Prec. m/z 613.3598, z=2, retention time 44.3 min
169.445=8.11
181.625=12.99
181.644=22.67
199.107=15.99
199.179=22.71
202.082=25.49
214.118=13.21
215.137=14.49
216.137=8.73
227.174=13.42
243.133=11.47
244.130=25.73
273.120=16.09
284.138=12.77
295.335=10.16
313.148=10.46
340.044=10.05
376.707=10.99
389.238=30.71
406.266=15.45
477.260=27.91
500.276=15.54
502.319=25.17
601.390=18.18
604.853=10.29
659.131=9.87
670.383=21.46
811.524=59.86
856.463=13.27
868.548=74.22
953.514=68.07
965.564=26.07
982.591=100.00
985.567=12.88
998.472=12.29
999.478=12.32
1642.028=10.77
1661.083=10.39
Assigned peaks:
ion	m/z
y3 +LEK	389.238
y4 +I	502.319
y5 +V	601.390
y7 +PL	811.524
y7^2	406.266
y8 +G	868.548
y9 +N	982.591
b3 +SGV	244.130
y9-NH3	965.564
a3	216.137
parent-NH3^2	604.853
internal-IL-CO	199.179
internal-VN	214.118
internal-LE-CO	215.137
internal-IL	227.174
internal-LE	243.133
Interpretation: SGVNGPLVILEK [almost certain, 99%]
PTMs: none | Chemical formula: C55H96N14O17 | Calculated monoisotopic mass: 1224.7078 Da | Mass error: -2.2 ppm | Intensity explained: 56% | Backbone bonds with an ion: 6 of 11 | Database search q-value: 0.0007 | Taxon: Saccharomyces cerevisiae | Measured neutral mass: 1224.705 Da

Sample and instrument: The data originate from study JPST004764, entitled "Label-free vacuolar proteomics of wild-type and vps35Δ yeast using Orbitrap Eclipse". The specimen is from Saccharomyces cerevisiae. Conditions of this sample: strain: BY4741; material: isolated vacuoles; genotype: wild type; time: stationary phase. Enzyme: trypsin. Acquired on Orbitrap Eclipse with HCD.